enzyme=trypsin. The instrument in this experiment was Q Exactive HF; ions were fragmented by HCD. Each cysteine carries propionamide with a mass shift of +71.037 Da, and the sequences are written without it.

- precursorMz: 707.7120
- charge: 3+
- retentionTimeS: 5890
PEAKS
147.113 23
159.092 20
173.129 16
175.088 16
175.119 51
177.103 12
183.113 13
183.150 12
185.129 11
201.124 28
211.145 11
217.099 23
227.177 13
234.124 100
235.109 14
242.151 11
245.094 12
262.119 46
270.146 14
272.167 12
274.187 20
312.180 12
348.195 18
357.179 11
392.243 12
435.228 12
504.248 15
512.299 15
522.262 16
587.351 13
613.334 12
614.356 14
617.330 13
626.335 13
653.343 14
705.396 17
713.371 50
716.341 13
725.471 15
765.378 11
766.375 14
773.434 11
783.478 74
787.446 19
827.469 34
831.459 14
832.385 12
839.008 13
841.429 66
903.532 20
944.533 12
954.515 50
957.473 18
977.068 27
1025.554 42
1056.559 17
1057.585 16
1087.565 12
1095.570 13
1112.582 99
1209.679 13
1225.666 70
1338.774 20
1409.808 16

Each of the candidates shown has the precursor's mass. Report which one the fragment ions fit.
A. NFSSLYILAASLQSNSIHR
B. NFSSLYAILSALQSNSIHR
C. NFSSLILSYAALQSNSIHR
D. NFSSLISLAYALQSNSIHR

B, namely NFSSLYAILSALQSNSIHR.

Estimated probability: 0.99
Annotation:
int SL-CO: 173.129
y1: 175.119
int SL-H2O: 183.113
int AI: 185.129
int SL: 201.124
int FS-H2O: 217.099
int IL: 227.177
a2: 234.124
int FS: 235.109
int LQ: 242.151
b2-NH3: 245.094
b2: 262.119
y2: 312.180
int LYA: 348.195
y4: 512.299
y11++: 613.334
y5: 626.335
y13++: 705.396
y6: 713.371
y7: 841.429
y8: 954.515
y9: 1025.554
y10-NH3: 1095.570
y10: 1112.582
y11: 1225.666
y12: 1338.774
y13: 1409.808